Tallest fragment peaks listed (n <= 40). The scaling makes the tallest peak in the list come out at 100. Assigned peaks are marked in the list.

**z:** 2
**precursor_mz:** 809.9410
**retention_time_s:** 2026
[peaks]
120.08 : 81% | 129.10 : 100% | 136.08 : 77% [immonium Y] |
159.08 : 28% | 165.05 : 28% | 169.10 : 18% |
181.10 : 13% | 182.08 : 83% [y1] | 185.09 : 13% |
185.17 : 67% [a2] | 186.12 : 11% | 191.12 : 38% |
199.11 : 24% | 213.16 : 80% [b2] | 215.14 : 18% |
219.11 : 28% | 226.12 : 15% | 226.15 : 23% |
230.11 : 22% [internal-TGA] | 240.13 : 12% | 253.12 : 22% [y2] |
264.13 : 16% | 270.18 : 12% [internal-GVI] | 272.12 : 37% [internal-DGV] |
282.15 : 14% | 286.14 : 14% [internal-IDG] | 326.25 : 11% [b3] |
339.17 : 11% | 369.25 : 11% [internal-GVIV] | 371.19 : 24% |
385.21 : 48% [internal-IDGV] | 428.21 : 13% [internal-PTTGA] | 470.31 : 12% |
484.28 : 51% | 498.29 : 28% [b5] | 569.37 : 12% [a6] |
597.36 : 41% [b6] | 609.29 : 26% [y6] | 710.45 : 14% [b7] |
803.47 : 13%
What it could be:
  VLIDGVIVNSPTTGAY: 0.99
Precursor mass error: +3.7 ppm
Share of listed intensity explained: 51%
Protein: Putative Vitamin B12 transporter BtuB (NITMOv2_1830, A0A0K2GBC1)
Location: 114-129
Species: Nitrospira moscoviensis
Measured neutral mass: 1617.867 Da

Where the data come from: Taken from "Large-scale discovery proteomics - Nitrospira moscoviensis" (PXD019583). The sample originates from Nitrospira moscoviensis. Sample details: strain: M-1; genome: NZ_CP011801.1; material: cells; medium: NOB mineral salts medium with nitrite; setting: membrane bioreactor, steady state; extract: membrane protein fraction (DDM solubilised). Protease: chymotrypsin. Instrument | Q Exactive.